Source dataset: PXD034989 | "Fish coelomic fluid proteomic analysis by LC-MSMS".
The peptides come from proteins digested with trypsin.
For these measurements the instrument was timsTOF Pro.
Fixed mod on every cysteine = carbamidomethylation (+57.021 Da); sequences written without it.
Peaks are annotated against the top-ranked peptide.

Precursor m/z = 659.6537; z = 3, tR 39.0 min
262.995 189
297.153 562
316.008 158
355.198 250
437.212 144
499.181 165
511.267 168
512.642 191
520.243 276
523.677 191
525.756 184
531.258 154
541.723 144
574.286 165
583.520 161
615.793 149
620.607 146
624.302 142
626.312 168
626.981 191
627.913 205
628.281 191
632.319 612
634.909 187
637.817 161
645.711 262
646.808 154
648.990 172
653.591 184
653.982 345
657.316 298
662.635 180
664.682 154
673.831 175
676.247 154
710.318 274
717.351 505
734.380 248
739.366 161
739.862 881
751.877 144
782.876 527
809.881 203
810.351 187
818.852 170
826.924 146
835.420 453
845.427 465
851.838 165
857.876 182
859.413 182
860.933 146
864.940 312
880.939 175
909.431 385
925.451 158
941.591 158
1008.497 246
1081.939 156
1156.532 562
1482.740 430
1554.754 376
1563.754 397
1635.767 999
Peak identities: y7 810.351 | y8 909.431 | y9 1008.497 | y13++ 739.366 | y14++ 782.876 | y15 1635.767 | y8-CH4SO 845.427 | y15-NH3++ 809.881 | y16-NH3++ 859.413 | b11-H2O++ 525.756 | b13-NH3++ 626.312 | b17-NH3++ 857.876 | precursor-NH3+++ 653.982
Leading candidate: QGGVASGFQHVVTNDM[Oxidation]SVK - strong
Error: -1.5 ppm; Intensity explained: 25%; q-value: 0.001